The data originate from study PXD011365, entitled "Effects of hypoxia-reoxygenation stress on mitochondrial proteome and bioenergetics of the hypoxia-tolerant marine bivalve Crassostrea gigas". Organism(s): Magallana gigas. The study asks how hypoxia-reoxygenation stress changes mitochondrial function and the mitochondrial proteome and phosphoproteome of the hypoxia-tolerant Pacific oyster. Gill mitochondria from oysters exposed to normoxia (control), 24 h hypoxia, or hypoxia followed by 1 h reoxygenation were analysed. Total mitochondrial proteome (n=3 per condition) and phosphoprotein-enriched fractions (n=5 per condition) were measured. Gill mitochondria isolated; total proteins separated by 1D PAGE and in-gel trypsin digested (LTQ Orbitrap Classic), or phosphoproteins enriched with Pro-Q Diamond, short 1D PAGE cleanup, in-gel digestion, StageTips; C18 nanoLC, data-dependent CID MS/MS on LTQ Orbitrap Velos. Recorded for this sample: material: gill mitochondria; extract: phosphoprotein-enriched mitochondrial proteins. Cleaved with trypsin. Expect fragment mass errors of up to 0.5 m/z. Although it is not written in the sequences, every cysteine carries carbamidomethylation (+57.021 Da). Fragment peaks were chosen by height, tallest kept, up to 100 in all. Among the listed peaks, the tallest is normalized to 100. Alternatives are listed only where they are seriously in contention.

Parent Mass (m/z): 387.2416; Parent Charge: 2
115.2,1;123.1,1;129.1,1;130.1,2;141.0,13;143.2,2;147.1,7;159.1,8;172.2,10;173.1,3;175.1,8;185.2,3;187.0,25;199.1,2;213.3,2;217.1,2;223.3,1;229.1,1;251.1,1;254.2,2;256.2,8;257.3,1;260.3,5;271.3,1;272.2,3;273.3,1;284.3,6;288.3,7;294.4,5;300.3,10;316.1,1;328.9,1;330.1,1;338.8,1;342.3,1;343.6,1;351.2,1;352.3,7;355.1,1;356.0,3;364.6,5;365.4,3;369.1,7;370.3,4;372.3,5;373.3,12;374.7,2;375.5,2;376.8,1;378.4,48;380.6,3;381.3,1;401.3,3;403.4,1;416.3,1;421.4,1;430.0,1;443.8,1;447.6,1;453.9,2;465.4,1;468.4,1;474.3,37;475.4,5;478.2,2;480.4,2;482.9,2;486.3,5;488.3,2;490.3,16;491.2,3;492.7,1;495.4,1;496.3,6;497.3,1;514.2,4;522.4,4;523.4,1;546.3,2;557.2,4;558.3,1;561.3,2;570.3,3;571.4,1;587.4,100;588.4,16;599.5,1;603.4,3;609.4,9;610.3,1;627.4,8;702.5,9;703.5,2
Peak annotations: y1 (147.1) | y2 (260.3) | y3 (373.3) | y4 (474.3) | y5 (587.4) | y6 (702.5) | b2 (187.0) | b3 (300.3) | b4 (401.3) | b5 (514.2) | b6 (627.4) | y1-NH3 (130.1) | b5-H2O (496.3) | b6-H2O (609.4) | a2 (159.1) | a3 (272.2) | a5 (486.3) | precursor-H2O²⁺ (378.4) | y4+i (475.4) | b5-H2O+i (497.3) | y5+i (588.4) | b6-H2O+i (610.3) | y6+i (703.5)
Ranking: {"ADITILK": "98%"}
Chemical formula: C35H64N8O11 | Calculated mass: 772.4695 Da | Intensity explained: 62% | Backbone bonds with an ion: 6 of 6 | Measured neutral mass: 772.469 Da